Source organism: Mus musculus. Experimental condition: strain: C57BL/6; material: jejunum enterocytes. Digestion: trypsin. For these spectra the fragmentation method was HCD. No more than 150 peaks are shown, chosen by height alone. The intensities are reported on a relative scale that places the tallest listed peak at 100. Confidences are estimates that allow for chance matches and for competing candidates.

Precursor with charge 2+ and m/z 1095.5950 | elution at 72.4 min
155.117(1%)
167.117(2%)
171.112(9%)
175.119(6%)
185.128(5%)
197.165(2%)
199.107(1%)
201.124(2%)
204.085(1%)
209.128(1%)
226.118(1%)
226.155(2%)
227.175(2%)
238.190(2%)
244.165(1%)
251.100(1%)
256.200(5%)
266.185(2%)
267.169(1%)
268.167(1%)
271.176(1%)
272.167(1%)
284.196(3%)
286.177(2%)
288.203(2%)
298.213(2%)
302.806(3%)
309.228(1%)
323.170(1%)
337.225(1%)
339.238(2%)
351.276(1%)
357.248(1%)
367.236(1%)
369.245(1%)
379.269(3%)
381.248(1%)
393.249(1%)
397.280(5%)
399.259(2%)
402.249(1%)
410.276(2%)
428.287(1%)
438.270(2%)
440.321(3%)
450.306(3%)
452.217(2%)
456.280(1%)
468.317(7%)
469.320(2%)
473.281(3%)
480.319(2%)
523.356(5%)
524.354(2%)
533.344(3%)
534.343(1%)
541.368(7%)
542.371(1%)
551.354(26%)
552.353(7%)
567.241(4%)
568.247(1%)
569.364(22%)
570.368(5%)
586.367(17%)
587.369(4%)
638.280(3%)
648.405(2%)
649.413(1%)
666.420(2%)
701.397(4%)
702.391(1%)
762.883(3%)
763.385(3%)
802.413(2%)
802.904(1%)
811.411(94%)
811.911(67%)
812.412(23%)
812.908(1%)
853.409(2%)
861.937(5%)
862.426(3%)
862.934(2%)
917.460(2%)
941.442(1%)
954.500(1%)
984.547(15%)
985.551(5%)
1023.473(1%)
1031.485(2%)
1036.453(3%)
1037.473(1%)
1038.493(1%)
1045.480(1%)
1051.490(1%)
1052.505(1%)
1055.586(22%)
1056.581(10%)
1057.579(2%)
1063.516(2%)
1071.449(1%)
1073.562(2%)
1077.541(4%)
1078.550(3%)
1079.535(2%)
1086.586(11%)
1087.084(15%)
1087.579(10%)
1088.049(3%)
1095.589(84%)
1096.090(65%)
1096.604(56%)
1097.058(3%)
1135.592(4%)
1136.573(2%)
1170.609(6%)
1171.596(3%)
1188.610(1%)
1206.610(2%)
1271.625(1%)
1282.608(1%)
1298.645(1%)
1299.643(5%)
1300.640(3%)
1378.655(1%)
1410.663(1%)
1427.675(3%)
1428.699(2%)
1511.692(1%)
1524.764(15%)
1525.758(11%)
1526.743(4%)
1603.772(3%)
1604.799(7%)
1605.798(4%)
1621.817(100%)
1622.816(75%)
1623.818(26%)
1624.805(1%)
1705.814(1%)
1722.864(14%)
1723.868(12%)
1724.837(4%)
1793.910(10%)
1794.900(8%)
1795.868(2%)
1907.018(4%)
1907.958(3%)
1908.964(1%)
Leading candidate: (ac)-KILATPPQEDAPSVDIANIR
Confidence: strong, 85%
Not ruled out: none
PTMs: acetylation on the N-terminus
Formula: C96H160N26O32
Intensity explained: 83%
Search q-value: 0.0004
From protein: Transketolase (Tkt, P40142)
Taxon: Mus musculus
Neutral mass: 2189.175 Da
Order taken from the database: P7-Q8, P12-V14
Fragment ions:
171.112: b1
175.119: y1
185.128: int(LA)
199.107: int(TP)
226.118: int(PQ)
227.175: int(IL)
256.200: a2
266.185: b2-H2O
267.169: b2-NH3
268.167: int(LAT-H2O)
271.176: y2-NH3
284.196: b2
286.177: int(LAT)
288.203: y2
298.213: int(ILA)
323.170: int(PPQ)
379.269: b3-H2O
397.280: b3
399.259: int(ILAT)
402.249: y3
440.321: a4
450.306: b4-H2O
452.217: int(PPQE)
468.317: b4
469.320: b4 isotope
473.281: y4
541.368: a5
542.371: a5 isotope
551.354: b5-H2O
552.353: b5-H2O isotope
567.241: int(PPQED)
568.247: int(PPQED) isotope
569.364: b5
570.368: b5 isotope
586.367: y5
587.369: y5 isotope
638.280: int(PPQEDA)
648.405: b6-H2O
649.413: b6-H2O isotope
666.420: b6
701.397: y6
762.883: y14 2+
763.385: y14 2+ isotope
802.413: y15-H2O 2+
802.904: b15 2+
811.411: y15 2+
811.911: y15 2+ isotope
812.412: y15 2+ 2nd isotope
812.908: y15 2+ 3rd isotope
861.937: y16 2+
984.547: y9
985.551: y9 isotope
1055.586: y10
1056.581: y10 isotope
1057.579: y10 2nd isotope
1086.586: prec-H2O 2+
1087.084: prec-H2O 2+ isotope
1087.579: prec-H2O 2+ 2nd isotope
1095.589: prec 2+
1096.090: prec 2+ isotope
1135.592: b10
1170.609: y11
1188.610: b11-H2O
1299.643: y12
1300.640: y12 isotope
1524.764: y14
1525.758: y14 isotope
1604.799: b15
1605.798: b15 isotope
1621.817: y15
1622.816: y15 isotope
1623.818: y15 2nd isotope
1722.864: y16
1723.868: y16 isotope
1793.910: y17
1794.900: y17 isotope